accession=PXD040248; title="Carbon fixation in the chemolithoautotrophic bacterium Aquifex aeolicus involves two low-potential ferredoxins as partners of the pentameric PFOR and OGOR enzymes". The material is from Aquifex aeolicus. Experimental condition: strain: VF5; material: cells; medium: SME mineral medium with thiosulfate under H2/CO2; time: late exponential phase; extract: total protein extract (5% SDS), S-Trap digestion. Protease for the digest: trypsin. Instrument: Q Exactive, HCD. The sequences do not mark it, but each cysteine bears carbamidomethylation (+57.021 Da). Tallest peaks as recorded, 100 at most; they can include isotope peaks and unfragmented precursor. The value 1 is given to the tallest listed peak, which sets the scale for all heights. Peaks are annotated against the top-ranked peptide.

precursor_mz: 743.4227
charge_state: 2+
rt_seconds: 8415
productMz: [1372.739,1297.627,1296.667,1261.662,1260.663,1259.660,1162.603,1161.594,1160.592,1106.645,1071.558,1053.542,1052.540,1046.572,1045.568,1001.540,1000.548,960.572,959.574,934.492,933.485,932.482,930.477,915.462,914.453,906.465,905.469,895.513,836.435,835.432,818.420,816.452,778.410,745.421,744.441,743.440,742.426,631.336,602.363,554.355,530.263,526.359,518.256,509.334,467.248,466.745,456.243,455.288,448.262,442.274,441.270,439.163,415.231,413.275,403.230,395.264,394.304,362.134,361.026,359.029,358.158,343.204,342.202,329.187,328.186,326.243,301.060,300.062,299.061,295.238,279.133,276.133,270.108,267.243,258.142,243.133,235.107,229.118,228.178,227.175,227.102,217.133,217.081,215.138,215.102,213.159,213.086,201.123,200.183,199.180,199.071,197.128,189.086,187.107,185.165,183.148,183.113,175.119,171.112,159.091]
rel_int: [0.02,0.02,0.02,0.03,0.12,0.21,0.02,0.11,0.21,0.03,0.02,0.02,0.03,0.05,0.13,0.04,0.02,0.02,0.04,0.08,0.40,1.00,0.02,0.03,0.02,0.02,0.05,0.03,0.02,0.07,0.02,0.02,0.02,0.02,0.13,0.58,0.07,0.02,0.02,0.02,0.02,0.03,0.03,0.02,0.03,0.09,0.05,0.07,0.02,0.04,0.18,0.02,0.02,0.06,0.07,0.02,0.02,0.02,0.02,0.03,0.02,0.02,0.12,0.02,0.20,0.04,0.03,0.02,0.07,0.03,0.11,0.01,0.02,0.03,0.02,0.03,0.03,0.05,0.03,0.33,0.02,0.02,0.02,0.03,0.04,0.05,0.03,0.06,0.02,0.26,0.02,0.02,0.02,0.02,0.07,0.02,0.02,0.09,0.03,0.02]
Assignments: {"175.119": "y1 +R", "403.230": "y3 +VE", "518.256": "y4 +D", "631.336": "y5 +L", "778.410": "y6 +F", "835.432": "y7 +G", "932.482": "y8 +P", "466.745": "y8(2+)", "1045.568": "y9 +L", "1160.592": "y10 +D", "1259.660": "y11 +V", "1372.739": "y12 +L", "227.175": "b2 +IL", "326.243": "b3 +V", "441.270": "b4 +D", "554.355": "b5 +L", "915.462": "y8-NH3", "199.180": "a2", "413.275": "a4", "526.359": "a5", "185.165": "internal LV-CO", "187.107": "internal VD-CO", "201.123": "internal DL-CO", "213.159": "internal LV", "215.102": "internal VD", "229.118": "internal DL", "328.186": "internal LVD", "415.231": "internal LPGF", "530.263": "internal PGFLD", "200.183": "a2 iso1", "228.178": "b2 iso1", "329.187": "internal LVD iso1", "442.274": "b4 iso1", "467.248": "y8(2+) iso1", "836.435": "y7 iso1", "933.485": "y8 iso1", "934.492": "y8 iso2", "1046.572": "y9 iso1", "1161.594": "y10 iso1", "1162.603": "y10 iso2", "1260.663": "y11 iso1", "1261.662": "y11 iso2"}
Sequence: ILVDLPGFLDVER
Probability correct: 99%
Modifications: none
Formula: C69H112N16O20
Precursor error: +4.7 ppm
Intensity explained: 66%
Source protein: Protein translocase subunit SecD (secD, O67102)
Protein positions: 164-176
Neutral mass: 1484.831 Da
Order not shown by the fragments: V11-E12